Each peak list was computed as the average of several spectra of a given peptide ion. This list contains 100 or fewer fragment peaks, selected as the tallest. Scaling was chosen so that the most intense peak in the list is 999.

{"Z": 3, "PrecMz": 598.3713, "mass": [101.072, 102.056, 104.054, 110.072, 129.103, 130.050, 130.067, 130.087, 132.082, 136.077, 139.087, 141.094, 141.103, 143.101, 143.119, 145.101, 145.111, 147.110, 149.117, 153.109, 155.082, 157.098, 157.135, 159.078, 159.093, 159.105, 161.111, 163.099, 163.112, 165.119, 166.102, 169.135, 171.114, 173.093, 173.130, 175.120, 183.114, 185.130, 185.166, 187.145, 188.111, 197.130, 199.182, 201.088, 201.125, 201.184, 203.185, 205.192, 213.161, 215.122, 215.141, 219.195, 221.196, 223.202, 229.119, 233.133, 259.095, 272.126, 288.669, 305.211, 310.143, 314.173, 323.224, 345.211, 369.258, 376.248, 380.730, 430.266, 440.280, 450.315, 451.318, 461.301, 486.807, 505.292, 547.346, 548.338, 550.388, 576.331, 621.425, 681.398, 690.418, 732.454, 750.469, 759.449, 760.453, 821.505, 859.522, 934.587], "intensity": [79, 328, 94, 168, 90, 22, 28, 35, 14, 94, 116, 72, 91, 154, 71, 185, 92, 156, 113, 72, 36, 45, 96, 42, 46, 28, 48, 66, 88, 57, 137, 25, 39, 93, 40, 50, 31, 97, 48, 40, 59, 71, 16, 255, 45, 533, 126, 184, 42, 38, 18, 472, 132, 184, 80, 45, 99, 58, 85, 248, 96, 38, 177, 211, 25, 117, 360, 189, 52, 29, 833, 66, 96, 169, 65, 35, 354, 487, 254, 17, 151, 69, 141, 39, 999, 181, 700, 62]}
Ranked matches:
* [iTRAQ8plex]-AEALAVIAEAVK[iTRAQ8plex] (0.99)
Modified residues: an iTRAQ 8-plex tag on the N-terminus and an iTRAQ 8-plex tag on K12 | Formula: C67[13C]14H141N19[15N]2O23 | Theoretical neutral mass: 1792.0920 Da | Explained intensity: 42% | Backbone bonds with an ion: 10 of 11 | Organism: Escherichia coli | Order not shown by the fragments: L4-A5
Peak annotations: 760.453 (b5+) | 451.318 (y1+) | 859.522 (b6+) | 576.331 (b3+) | 550.388 (y2+) | 102.056 (E immonium) | 621.425 (y3+) | 305.211 (intact tag) | 821.505 (y5+) | 505.292 (b2+) | 750.469 (y4+) | 376.248 (b1+) | 732.454 (y4-H2O+) | 934.587 (y6+) | 272.126 (AEA internal) | 314.173 (EAL internal) | 548.338 (a3+)

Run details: organism=Escherichia coli. Method used for fragmentation: HCD.